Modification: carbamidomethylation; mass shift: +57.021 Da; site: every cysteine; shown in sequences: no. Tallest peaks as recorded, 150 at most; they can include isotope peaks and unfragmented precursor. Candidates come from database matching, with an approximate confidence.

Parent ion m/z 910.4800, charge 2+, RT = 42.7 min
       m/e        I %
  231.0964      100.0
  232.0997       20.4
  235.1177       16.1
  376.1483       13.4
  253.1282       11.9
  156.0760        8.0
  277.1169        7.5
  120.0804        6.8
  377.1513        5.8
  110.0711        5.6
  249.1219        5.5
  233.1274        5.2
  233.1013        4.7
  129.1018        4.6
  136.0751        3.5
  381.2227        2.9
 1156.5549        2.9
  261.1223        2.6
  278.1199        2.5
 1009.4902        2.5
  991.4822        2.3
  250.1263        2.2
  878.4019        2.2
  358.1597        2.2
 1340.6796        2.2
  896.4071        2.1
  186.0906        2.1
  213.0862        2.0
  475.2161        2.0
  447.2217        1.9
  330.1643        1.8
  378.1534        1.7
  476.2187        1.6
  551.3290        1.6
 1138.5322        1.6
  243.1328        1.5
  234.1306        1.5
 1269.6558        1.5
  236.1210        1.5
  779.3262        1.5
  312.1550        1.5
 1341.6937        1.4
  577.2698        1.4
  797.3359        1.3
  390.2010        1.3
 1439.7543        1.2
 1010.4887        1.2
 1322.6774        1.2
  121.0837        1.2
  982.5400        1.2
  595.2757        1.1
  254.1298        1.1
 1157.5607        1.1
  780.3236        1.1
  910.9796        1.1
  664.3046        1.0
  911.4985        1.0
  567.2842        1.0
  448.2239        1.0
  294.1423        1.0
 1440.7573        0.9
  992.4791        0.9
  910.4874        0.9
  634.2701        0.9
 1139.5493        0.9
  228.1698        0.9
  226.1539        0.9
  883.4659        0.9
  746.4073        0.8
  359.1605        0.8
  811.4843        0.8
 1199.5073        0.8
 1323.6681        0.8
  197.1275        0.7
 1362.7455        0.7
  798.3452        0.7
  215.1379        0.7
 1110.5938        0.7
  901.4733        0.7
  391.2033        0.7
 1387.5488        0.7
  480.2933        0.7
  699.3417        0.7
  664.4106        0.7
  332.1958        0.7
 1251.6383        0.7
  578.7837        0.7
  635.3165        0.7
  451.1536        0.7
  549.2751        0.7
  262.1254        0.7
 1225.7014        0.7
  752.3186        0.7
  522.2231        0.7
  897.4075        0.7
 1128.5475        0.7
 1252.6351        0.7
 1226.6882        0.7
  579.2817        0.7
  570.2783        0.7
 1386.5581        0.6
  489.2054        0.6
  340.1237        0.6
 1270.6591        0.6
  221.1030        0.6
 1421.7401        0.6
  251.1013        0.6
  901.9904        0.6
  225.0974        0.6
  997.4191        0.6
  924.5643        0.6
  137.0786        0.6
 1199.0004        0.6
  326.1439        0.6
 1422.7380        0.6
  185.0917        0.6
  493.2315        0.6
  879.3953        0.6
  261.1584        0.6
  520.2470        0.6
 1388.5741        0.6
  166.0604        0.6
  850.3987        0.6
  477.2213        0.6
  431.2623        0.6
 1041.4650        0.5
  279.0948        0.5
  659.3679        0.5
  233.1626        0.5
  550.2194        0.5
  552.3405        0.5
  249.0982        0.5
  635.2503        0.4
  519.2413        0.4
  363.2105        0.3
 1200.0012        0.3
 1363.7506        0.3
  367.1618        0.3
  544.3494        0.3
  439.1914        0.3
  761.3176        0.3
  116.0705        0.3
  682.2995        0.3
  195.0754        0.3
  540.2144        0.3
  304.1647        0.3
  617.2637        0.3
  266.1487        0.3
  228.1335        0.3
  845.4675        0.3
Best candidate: ETVQHSDVLFLAVKPH [0.90]
Formula: C83H130N22O24 | Precursor mass error: -9.5 ppm | Matched intensity: 68% | Bond coverage: 13 of 15 | Residues whose order the peaks leave open: E1-T2, S6-D7
Marked peaks: 156.0760 y1, 253.1282 y2, 381.2227 y3, 480.2933 y4, 551.3290 y5, 664.4106 y6, 811.4843 y7, 924.5643 y8, 1362.7455 y12, 231.0964 b2, 330.1643 b3, 595.2757 b5, 797.3359 b7, 896.4071 b8, 1009.4902 b9, 1156.5549 b10, 578.7837 b10++, 1340.6796 b12, 1439.7543 b13, 235.1177 y2-H2O, 363.2105 y3-H2O, 213.0862 b2-H2O, 312.1550 b3-H2O, 577.2698 b5-H2O, 664.3046 b6-H2O, 779.3262 b7-H2O, 878.4019 b8-H2O, 991.4822 b9-H2O, 1251.6383 b11-H2O, 1322.6774 b12-H2O, 1421.7401 b13-H2O, 567.2842 a5, 901.4733 precursor-H2O++, 910.4874 precursor++, 225.0974 internal-HS, 226.1539 internal-KP, 228.1335 internal-VQ, 228.1698 internal-VK, 233.1626 internal-LF-CO, 261.1584 internal-LF, 332.1958 internal-FLA, 340.1237 internal-HSD, 431.2623 internal-FLAV, 439.1914 internal-HSDV, 110.0711 imm(H), 120.0804 imm(F), 121.0837 imm(F) isotope, 232.0997 b2 isotope, 233.1013 b2 2nd isotope, 236.1210 y2-H2O isotope, 254.1298 y2 isotope, 579.2817 b10++ isotope, 780.3236 b7-H2O isotope, 798.3452 b7 isotope, 897.4075 b8 isotope, 992.4791 b9-H2O isotope, 1010.4887 b9 isotope, 1157.5607 b10 isotope, 1252.6351 b11-H2O isotope, 1341.6937 b12 isotope, 1363.7506 y12 isotope, 1422.7380 b13-H2O isotope, 1440.7573 b13 isotope

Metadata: Species sampled: Homo sapiens. Fragmented by HCD.